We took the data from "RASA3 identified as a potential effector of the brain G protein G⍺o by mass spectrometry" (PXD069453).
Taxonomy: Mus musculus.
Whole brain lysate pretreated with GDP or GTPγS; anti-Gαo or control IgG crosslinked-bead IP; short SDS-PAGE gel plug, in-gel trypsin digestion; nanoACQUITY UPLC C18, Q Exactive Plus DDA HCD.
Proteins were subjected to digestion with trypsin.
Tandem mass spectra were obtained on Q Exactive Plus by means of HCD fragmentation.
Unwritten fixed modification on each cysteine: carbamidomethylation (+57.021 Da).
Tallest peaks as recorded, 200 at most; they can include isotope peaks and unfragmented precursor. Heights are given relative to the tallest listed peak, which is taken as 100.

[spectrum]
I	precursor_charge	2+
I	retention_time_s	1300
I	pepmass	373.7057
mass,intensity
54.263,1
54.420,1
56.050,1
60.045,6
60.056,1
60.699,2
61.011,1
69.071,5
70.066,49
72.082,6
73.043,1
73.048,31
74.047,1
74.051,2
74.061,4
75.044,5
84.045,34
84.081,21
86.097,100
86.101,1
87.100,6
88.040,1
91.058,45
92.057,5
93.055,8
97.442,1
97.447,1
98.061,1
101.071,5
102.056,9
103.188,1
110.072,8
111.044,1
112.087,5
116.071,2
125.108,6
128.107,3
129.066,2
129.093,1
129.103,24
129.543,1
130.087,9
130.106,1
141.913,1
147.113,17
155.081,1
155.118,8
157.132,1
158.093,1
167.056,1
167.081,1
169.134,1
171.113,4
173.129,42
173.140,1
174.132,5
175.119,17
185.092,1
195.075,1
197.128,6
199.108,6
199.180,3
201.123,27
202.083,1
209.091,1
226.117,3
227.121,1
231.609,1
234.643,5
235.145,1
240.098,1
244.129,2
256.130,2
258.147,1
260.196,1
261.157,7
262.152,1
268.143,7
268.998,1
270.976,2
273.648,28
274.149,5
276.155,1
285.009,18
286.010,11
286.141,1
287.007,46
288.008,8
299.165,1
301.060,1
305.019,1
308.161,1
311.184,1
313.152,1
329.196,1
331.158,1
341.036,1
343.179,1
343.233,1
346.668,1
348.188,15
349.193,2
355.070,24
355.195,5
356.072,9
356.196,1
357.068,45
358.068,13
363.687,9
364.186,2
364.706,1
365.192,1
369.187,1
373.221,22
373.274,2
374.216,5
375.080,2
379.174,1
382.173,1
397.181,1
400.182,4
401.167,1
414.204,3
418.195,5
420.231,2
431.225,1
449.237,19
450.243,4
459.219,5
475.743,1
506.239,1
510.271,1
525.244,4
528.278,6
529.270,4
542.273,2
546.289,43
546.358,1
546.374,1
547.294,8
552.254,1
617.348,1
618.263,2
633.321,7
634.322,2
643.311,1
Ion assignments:
147.113  y1 +K
261.157  y2 +N
348.188  y3 +S
449.237  y4 +T
546.289  y5 +P
273.648  y5^2
633.321  y6 +S
201.123  b2 +LS
129.103  y1-H2O
130.087  y1-NH3
244.129  y2-NH3
331.158  y3-NH3
431.225  y4-H2O
528.278  y5-H2O
308.161  y6-H2O^2
173.129  a2
167.081  int. SP-H2O
171.113  int. PT-CO
185.092  int. SP
199.108  int. PT
202.083  int. SN
286.141  int. SPT
400.182  int. PTSN
60.045  Imm-S
70.066  Imm-P
74.061  Imm-T
84.081  Imm-K-NH3
86.097  Imm-L/I
87.100  Imm-L/I+i
130.106  y1-H2O+i
174.132  a2+i
274.149  y5^2+i
349.193  y3+i
450.243  y4+i
547.294  y5+i
634.322  y6+i
Best hit: LSPTSNK (confidence 0.99)
Precursor mass error: -0.2 ppm
Cleavages seen: 6 of 6
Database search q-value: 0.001
Protein match: Tight junction protein 2 (Tjp2, Q9Z0U1)
Protein positions: 810-816
Taxon: Mus musculus
Precursor neutral mass: 745.397 Da